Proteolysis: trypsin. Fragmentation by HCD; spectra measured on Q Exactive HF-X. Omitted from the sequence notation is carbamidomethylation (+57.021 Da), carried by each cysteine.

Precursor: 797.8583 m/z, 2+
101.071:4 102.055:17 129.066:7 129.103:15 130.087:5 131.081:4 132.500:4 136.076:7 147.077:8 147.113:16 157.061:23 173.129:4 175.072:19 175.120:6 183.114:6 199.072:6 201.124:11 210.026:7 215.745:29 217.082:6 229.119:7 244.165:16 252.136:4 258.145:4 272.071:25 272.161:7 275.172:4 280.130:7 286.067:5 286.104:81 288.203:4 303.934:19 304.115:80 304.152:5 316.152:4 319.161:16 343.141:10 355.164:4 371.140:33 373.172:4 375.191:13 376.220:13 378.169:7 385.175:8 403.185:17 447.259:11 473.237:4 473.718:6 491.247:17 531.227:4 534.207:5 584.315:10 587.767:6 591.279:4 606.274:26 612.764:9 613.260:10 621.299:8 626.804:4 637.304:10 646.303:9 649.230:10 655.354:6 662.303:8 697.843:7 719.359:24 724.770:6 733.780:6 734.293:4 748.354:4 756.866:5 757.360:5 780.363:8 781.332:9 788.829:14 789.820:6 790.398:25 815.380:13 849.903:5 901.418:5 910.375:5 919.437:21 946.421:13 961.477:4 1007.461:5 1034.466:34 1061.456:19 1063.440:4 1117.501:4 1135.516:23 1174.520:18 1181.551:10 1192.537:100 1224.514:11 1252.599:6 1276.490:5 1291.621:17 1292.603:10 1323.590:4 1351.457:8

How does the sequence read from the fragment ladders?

Neutral precursor mass: 1593.702 Da, from m/z 797.8583 at charge 2+.

y series | from C-terminus | start H2O + H+ (19.018):
y1 147.113: +128.095 = K
y2 275.172: +128.059 = Q
y3 376.220: +101.048 = T
y4 491.247: +115.027 = D
y5 606.274: +115.027 = D
y6 719.359: +113.085 = L/I
y7 790.398: +71.039 = A
y8 919.437: +129.039 = E
y9 1034.466: +115.029 = D
y10 1135.516: +101.050 = T
y11 1192.537: +57.021 = G
From the last y ion to the whole peptide (MH+): 402.17 = an open gap

b series from the N-terminal end, starting value H+ (1.007):
b2 175.072: +174.065 = a mass that would fit S + S
b3 304.115: +129.043 = E
b4 403.185: +99.070 = V

Putting the steps together: <gap 174.065>EVGTDEALDDTQK. This is not a full sequence. L stands for leucine or isoleucine, which have the same mass.

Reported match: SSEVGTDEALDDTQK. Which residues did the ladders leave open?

174.065 = SS (calculated 174.064)
The peptide's calculated mass is 1593.701 Da.

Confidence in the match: secure, 99%
Fragment matches: 1192.537 -> y11 | 286.104 -> b3-H2O | 304.115 -> b3 | 1034.466 -> y9 | 606.274 -> y5 | 790.398 -> y7 | 719.359 -> y6 | 1135.516 -> y10 | 157.061 -> b2-H2O | 919.437 -> y8 | 175.072 -> b2 | 1174.520 -> y11-H2O | 102.055 -> Imm-E | 491.247 -> y4 | 403.185 -> b4 | 147.113 -> y1 | 129.103 -> y1-H2O | 376.220 -> y3 | 375.191 -> a4 | 201.124 -> EV-CO internal | 637.304 -> y12-H2O²⁺ | 646.303 -> y12²⁺ | 147.077 -> a2 | 385.175 -> b4-H2O | 229.119 -> EV internal | 199.072 -> SE-H2O internal | 217.082 -> SE internal | 587.767 -> y11-H2O²⁺ | 130.087 -> y1-NH3 | 373.172 -> SEVG internal | 316.152 -> SEV internal | 258.145 -> y2-NH3 | 1117.501 -> y10-H2O | 473.237 -> y4-H2O | 101.071 -> Imm-Q | 275.172 -> y2